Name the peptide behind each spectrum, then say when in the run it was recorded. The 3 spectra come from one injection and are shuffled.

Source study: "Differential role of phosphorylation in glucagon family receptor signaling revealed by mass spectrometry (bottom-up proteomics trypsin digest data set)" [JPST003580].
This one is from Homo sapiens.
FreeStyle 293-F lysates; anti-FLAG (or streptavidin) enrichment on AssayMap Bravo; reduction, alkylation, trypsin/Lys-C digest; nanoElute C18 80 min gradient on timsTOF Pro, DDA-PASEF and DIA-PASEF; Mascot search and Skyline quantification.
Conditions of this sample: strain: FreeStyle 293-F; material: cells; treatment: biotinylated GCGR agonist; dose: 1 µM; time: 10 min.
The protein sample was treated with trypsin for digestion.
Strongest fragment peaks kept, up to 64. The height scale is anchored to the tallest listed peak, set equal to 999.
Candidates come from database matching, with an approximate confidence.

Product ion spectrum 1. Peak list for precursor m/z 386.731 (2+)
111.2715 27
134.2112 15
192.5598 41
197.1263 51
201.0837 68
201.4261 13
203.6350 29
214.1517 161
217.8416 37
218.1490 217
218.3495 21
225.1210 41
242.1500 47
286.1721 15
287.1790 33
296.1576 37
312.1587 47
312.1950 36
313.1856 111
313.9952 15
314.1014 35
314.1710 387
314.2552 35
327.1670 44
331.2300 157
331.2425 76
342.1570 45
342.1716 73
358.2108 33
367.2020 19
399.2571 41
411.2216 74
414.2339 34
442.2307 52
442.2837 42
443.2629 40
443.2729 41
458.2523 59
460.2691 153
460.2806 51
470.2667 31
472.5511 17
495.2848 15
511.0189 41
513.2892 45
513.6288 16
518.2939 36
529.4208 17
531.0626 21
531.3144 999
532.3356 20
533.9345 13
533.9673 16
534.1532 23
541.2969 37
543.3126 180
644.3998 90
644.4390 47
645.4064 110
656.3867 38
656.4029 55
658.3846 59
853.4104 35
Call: [Carbamidomethyl]-ALAEIAK (0.85)
Identified fragments:
111.2715 27 n/a
134.2112 15 n/a
192.5598 41 n/a
197.1263 51 n/a
201.0837 68 n/a
201.4261 13 n/a
203.6350 29 n/a
214.1517 161 a2
217.8416 37 n/a
218.1490 217 y2
218.3495 21 n/a
225.1210 41 n/a
242.1500 47 b2
286.1721 15 n/a
287.1790 33 n/a
296.1576 37 n/a
312.1587 47 n/a
312.1950 36 n/a
313.1856 111 b3
313.9952 15 n/a
314.1014 35 n/a
314.1710 387 internal LAE
314.2552 35 n/a
327.1670 44 n/a
331.2300 157 y3
331.2425 76 n/a
342.1570 45 n/a
342.1716 73 n/a
358.2108 33 n/a
367.2020 19 n/a
399.2571 41 n/a
411.2216 74 n/a
414.2339 34 a4
442.2307 52 b4
442.2837 42 n/a
443.2629 40 n/a
443.2729 41 n/a
458.2523 59 n/a
460.2691 153 n/a
460.2806 51 y4
470.2667 31 n/a
472.5511 17 n/a
495.2848 15 n/a
511.0189 41 n/a
513.2892 45 n/a
513.6288 16 n/a
518.2939 36 n/a
529.4208 17 n/a
531.0626 21 n/a
531.3144 999 y5
532.3356 20 n/a
533.9345 13 n/a
533.9673 16 n/a
534.1532 23 n/a
541.2969 37 n/a
543.3126 180 n/a
644.3998 90 y6
644.4390 47 n/a
645.4064 110 n/a
656.3867 38 n/a
656.4029 55 n/a
658.3846 59 n/a
853.4104 35 n/a
Eluted at 24.0 min

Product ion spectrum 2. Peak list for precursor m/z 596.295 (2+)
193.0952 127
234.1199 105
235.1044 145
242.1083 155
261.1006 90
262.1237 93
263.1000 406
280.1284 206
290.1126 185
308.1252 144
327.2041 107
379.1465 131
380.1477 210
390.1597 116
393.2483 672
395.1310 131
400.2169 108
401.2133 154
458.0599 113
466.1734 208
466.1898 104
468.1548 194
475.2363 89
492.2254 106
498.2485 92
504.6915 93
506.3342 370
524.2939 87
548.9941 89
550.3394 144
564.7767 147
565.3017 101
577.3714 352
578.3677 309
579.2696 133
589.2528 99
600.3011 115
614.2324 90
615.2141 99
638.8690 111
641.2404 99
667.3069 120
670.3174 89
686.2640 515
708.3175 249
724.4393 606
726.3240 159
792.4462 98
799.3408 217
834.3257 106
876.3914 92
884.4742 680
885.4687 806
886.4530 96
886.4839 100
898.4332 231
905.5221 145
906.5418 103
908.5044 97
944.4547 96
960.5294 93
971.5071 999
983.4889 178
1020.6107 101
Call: [Carbamidomethyl]-YSC[Carbamidomethyl]FALFVK (0.90)
Identified fragments:
193.0952 127 a1
234.1199 105 n/a
235.1044 145 n/a
242.1083 155 n/a
261.1006 90 n/a
262.1237 93 n/a
263.1000 406 n/a
280.1284 206 a2
290.1126 185 b2-18
308.1252 144 b2
327.2041 107 n/a
379.1465 131 internal C[Carbamidomethyl]FA
380.1477 210 n/a
390.1597 116 n/a
393.2483 672 y3
395.1310 131 n/a
400.2169 108 n/a
401.2133 154 n/a
458.0599 113 n/a
466.1734 208 internal SC[Carbamidomethyl]FA
466.1898 104 n/a
468.1548 194 b3
475.2363 89 n/a
492.2254 106 internal C[Carbamidomethyl]FAL
498.2485 92 n/a
504.6915 93 n/a
506.3342 370 y4
524.2939 87 n/a
548.9941 89 n/a
550.3394 144 n/a
564.7767 147 n/a
565.3017 101 n/a
577.3714 352 y5
578.3677 309 n/a
579.2696 133 n/a
589.2528 99 n/a
600.3011 115 n/a
614.2324 90 n/a
615.2141 99 b4
638.8690 111 n/a
641.2404 99 n/a
667.3069 120 n/a
670.3174 89 n/a
686.2640 515 b5
708.3175 249 n/a
724.4393 606 y6
726.3240 159 n/a
792.4462 98 n/a
799.3408 217 b6
834.3257 106 n/a
876.3914 92 n/a
884.4742 680 y7
885.4687 806 n/a
886.4530 96 n/a
886.4839 100 n/a
898.4332 231 n/a
905.5221 145 n/a
906.5418 103 n/a
908.5044 97 n/a
944.4547 96 n/a
960.5294 93 n/a
971.5071 999 y8
983.4889 178 n/a
1020.6107 101 n/a
Eluted at 57.9 min

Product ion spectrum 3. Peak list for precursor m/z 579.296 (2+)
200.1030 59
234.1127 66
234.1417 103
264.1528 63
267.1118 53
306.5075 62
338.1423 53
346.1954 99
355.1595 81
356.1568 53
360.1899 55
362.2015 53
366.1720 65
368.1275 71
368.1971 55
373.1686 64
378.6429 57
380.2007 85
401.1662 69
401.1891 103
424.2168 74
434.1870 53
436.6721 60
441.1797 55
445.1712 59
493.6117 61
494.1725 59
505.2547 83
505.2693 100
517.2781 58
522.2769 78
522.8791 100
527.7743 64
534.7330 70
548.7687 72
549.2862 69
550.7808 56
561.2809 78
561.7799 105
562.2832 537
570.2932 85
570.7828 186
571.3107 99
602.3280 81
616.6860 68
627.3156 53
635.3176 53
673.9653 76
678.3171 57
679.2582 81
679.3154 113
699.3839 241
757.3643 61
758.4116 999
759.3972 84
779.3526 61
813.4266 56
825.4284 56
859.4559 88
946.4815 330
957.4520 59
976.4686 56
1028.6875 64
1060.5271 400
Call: PNSTPVGPSSSK (0.99)
Identified fragments:
200.1030 59 n/a
234.1127 66 n/a
234.1417 103 y2
264.1528 63 n/a
267.1118 53 n/a
306.5075 62 n/a
338.1423 53 n/a
346.1954 99 n/a
355.1595 81 n/a
356.1568 53 n/a
360.1899 55 n/a
362.2015 53 n/a
366.1720 65 n/a
368.1275 71 n/a
368.1971 55 n/a
373.1686 64 n/a
378.6429 57 n/a
380.2007 85 n/a
401.1662 69 n/a
401.1891 103 n/a
424.2168 74 n/a
434.1870 53 n/a
436.6721 60 n/a
441.1797 55 n/a
445.1712 59 n/a
493.6117 61 n/a
494.1725 59 n/a
505.2547 83 y5
505.2693 100 n/a
517.2781 58 n/a
522.2769 78 n/a
522.8791 100 n/a
527.7743 64 n/a
534.7330 70 n/a
548.7687 72 n/a
549.2862 69 n/a
550.7808 56 n/a
561.2809 78 n/a
561.7799 105 n/a
562.2832 537 y6
570.2932 85 prec-18^2
570.7828 186 prec-17^2
571.3107 99 n/a
602.3280 81 n/a
616.6860 68 n/a
627.3156 53 n/a
635.3176 53 b7-18
673.9653 76 n/a
678.3171 57 n/a
679.2582 81 n/a
679.3154 113 n/a
699.3839 241 n/a
757.3643 61 n/a
758.4116 999 y8
759.3972 84 n/a
779.3526 61 n/a
813.4266 56 n/a
825.4284 56 n/a
859.4559 88 y9
946.4815 330 y10
957.4520 59 n/a
976.4686 56 n/a
1028.6875 64 n/a
1060.5271 400 y11
Eluted at 15.8 min